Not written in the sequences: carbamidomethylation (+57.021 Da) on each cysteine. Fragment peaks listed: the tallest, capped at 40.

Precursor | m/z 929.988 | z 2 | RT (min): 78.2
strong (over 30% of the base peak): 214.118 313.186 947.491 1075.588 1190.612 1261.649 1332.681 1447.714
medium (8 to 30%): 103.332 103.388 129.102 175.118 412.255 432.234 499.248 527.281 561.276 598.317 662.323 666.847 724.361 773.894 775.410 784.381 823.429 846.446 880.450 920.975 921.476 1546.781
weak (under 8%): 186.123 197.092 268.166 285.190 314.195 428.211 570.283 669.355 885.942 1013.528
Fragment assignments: 175.12 y1 +R, 432.23 y3 +AW, 561.28 y4 +E, 662.32 y5 +T, 775.41 y6 +L, 846.45 y7 +A, 947.49 y8 +T, 1075.59 y9 +K, 1190.61 y10 +D, 1261.65 y11 +A, 1332.68 y12 +A, 666.85 y12++, 1447.71 y13 +D, 724.36 y13++, 1546.78 y14 +V, 773.89 y14++, 823.43 y15++ +V, 880.45 y16++ +N, 214.12 b2 +VN, 313.19 b3 +V, 412.26 b4 +V, 527.28 b5 +D, 598.32 b6 +A, 669.36 b7 +A, 784.38 b8 +D, 1013.53 b10 +KT, 197.09 b2-NH3, 186.12 a2, 285.19 a3, 920.98 p-H2O++, 921.48 p-NH3++, 428.21 int. NVVD
Peptide candidates: {"VNVVDAADKTALTEAWR": 0.99}
Chemical formula: C81H131N23O27
Calculated mass: 1857.9585 Da
Share of listed intensity explained: 89%
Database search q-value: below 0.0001
Order not shown by the fragments: A15-W16

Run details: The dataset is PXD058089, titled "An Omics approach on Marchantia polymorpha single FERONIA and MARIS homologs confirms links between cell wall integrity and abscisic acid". The sample was sourced from Marchantia polymorpha. Sample details: run type: fraction series; material: thallus with rhizoids; pooled conditions: Tak-1, Tak-2, Mpfer-1, Mpmri-1; extract: strong cation exchange fractionation; fraction: SCX fraction 8. For digestion, trypsin was used. Measured on Q Exactive Plus (HCD).